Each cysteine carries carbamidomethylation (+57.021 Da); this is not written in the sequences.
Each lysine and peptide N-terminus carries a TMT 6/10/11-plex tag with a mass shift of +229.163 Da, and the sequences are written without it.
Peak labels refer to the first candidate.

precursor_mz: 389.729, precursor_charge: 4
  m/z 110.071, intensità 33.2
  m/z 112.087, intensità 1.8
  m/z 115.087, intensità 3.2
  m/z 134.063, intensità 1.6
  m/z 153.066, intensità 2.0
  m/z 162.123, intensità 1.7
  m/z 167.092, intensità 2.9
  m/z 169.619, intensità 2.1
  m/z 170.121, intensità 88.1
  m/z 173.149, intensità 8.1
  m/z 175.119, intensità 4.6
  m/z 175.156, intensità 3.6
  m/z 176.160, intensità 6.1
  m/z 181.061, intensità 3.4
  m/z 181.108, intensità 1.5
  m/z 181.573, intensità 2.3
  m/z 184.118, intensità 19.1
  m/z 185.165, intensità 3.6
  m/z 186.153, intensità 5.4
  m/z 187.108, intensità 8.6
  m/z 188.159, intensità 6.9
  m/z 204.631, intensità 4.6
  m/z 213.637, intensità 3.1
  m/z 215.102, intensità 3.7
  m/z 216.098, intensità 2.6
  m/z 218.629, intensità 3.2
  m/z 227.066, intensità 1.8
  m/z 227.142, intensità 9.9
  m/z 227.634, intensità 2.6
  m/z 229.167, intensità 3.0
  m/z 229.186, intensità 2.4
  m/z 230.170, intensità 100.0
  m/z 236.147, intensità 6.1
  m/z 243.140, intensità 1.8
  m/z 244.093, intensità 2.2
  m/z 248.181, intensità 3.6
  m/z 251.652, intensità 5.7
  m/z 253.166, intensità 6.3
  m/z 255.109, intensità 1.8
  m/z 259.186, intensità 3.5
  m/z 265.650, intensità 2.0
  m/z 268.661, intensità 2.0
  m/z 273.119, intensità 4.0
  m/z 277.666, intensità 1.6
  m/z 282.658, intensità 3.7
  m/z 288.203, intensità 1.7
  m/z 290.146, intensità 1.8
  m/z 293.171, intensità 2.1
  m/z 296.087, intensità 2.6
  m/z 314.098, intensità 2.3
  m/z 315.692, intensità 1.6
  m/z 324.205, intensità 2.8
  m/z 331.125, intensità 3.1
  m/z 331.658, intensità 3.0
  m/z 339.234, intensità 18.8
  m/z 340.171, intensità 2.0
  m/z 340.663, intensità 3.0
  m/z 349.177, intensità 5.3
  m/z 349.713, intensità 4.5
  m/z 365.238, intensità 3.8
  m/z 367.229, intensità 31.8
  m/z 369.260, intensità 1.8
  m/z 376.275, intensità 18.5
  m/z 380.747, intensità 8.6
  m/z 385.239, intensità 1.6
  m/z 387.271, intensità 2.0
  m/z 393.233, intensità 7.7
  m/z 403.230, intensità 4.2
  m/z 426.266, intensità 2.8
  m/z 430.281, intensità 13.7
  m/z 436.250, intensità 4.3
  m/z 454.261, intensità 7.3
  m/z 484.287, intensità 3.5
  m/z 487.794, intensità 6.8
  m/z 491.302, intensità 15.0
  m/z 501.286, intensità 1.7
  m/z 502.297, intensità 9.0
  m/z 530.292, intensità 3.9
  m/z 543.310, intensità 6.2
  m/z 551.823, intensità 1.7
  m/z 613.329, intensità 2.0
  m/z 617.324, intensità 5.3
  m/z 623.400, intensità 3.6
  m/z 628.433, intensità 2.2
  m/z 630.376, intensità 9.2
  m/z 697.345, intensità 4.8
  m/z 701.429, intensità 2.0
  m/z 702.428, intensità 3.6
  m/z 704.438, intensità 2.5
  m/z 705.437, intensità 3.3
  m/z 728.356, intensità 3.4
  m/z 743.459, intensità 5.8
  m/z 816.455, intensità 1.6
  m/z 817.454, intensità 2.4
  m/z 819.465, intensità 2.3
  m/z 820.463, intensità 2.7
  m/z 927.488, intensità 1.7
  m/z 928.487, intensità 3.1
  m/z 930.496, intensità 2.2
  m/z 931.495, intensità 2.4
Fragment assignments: 376.275 y1 +K; 491.302 y2 +D; 324.205 y3²⁺ +R; 380.747 y4²⁺ +L; 430.281 y5²⁺ +V; 487.794 y6²⁺ +D; 551.823 y7²⁺ +Q; 367.229 b1 +H; 184.118 b1²⁺; 454.261 b2 +S; 227.634 b2²⁺; 697.345 b4 +QD; 349.177 b4²⁺; 630.376 y3-NH3; 315.692 y3-NH3²⁺; 743.459 y4-NH3; 543.310 y7-NH3²⁺; 436.250 b2-H2O; 218.629 b2-H2O²⁺; 282.658 b3-H2O²⁺; 340.171 b4-H2O²⁺; 340.663 b4-NH3²⁺; 339.234 a1; 426.266 a2; 331.125 int SQD; 369.260 int VLR; 484.287 int DVLR; 110.071 imm(H); 112.087 imm(R-NH3); 230.170 whole tag
Rank 1: HSQDVLRDK
ID confidence: firm, 99%
Modified residues: only the fixed ones; Molecular formula: C61[13C]8H116N18[15N]2O20; Calculated mass: 1554.8884 Da; Intensity explained: 51%; Source protein: Calcium-dependent secretion activator 1 (Cadps, Q80TJ1); Location: 1241-1249; Protein's organism: Mus musculus; Observed mass: 1554.887 Da

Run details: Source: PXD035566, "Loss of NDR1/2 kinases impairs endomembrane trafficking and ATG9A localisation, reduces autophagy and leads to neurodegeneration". The sample analysed here came from Mus musculus. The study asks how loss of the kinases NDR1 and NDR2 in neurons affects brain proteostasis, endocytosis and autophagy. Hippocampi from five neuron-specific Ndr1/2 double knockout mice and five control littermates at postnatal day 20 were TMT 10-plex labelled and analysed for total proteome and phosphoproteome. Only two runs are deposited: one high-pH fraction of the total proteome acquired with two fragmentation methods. Sample details: strain: C57BL/6J background; material: hippocampus; time: postnatal day 20; extract: total proteome (phospho-enrichment flow-through), high-pH reversed-phase fraction; tmt mix: 5 control and 5 Ndr1/2 double knockout hippocampi; fraction: high-pH fraction 4. The digest was prepared with trypsin. Fragmentation: HCD; instrument: Orbitrap Eclipse.